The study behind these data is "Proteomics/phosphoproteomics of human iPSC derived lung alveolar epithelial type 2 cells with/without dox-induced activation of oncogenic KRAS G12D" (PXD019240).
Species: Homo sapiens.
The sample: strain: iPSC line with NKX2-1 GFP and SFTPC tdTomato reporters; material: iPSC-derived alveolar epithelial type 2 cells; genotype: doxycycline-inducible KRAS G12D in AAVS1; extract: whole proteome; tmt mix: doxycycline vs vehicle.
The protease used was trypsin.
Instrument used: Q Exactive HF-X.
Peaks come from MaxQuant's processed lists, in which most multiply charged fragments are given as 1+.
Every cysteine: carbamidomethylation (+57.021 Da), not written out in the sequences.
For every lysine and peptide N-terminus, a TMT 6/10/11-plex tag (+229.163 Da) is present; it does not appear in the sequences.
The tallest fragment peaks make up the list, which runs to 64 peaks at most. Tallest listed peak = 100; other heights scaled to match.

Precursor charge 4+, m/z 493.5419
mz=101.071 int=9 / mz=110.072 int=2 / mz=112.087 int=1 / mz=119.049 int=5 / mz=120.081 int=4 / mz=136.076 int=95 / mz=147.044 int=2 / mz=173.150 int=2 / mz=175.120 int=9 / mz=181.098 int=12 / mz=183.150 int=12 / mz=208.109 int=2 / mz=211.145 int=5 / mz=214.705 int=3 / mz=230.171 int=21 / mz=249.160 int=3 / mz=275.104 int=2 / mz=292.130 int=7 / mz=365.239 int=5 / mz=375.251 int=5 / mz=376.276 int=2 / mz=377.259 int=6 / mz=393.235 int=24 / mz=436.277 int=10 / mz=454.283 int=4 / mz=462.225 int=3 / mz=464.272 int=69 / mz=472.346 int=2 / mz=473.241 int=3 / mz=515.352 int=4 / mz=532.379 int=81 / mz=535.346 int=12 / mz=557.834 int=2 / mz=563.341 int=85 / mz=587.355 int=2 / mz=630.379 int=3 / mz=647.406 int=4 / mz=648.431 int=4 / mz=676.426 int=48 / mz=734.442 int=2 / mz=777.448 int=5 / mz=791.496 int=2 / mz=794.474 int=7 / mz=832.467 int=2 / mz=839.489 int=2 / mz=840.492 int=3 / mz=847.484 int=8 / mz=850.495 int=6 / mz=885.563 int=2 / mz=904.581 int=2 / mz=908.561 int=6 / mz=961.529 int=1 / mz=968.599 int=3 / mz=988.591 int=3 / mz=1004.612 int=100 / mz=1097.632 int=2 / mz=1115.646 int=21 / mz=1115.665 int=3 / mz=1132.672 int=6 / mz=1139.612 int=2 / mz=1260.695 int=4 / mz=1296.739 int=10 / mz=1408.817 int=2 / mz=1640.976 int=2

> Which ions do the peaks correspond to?
101.071 immonium Q
112.087 immonium R-NH3
120.081 immonium F
136.076 immonium Y
175.120 y1
183.150 PL-CO internal
211.145 PL internal
230.171 intact tag
292.130 YQ internal
365.239 a1
393.235 b1
436.277 a2
454.283 y5++
464.272 b2
473.241 PLFD internal
515.352 y2-NH3
532.379 y2
535.346 a3
557.834 y7-H2O++
563.341 b3
630.379 y3-NH3
647.406 y3
648.431 a4
676.426 b4
777.448 y4-NH3
794.474 y4
839.489 b5
1004.612 y6
1115.646 y7-NH3
1132.672 y7
1408.817 y9

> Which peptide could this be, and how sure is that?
{"YAVLYQPLFDKR": 0.99}

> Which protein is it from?
Nucleosome assembly protein 1-like 1 (NAP1L1, P55209), residues 106 to 117.

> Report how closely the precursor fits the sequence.
Computed m/z 493.5422, giving -0.5 ppm error.

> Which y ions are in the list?
y1, y2, y3, y4, y5, y6, y7 and y9.